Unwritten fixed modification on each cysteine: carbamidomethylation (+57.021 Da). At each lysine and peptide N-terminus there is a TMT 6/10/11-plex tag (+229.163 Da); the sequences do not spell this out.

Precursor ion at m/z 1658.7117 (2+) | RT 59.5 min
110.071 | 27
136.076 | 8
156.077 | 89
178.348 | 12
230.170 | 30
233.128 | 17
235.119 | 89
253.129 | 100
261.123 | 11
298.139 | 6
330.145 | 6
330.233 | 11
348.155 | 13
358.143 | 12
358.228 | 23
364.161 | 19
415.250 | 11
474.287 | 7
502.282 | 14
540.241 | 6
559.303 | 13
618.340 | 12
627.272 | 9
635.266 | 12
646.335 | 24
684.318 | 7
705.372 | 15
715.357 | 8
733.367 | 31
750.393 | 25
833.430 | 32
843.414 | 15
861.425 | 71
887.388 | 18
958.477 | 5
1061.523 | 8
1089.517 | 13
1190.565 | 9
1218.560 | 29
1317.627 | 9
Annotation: y1 156.077; y2 253.129; y5 540.241; y6 627.272; y8 887.388; b1 358.228; b2 415.250; b3 502.282; b4 559.303; b5 646.335; b6 733.367; b7 861.425; b8 958.477; b9 1089.517; b10 1218.560; b11 1317.627; y2-18 235.119; y3-18 364.161; b6-18 715.357; b7-18 843.414; a1 330.233; a3 474.287; a5 618.340; a6 705.372; a7 833.430; a9 1061.523; a10 1190.565; int(PY-28) 233.128; int(PY) 261.123; int(AEP) 298.139; int(PYS-18) 330.145; int(PYS) 348.155; int(PME) 358.143; int(PYSSAE) 635.266; imm. H 110.071; imm. Y 136.076; cleaved tag 230.170
Top candidate: QGSGSSQPMEVQEGYGFGSGDDPYSSAEPH (firm, 99%)
Modified residues: only the fixed ones | Molecular formula: C137[13C]4H203N36[15N]O54S | Calculated monoisotopic mass: 3315.4101 Da | Precursor mass error: -0.4 ppm | Explained intensity: 95% | Protein's organism: Homo sapiens | Specificity: one end was not made by the enzyme | Order not fixed by the main ion series: Q12-D22, P23-Y24, S26-E28

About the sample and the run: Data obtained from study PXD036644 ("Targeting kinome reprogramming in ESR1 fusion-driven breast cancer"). The study covers Homo sapiens and Mus musculus. Experimental condition: material: patient-derived xenograft tumor; clinical group: ER-positive breast cancer; fraction: 05. Protein cleavage by trypsin. Acquisition: HCD on LTQ Orbitrap.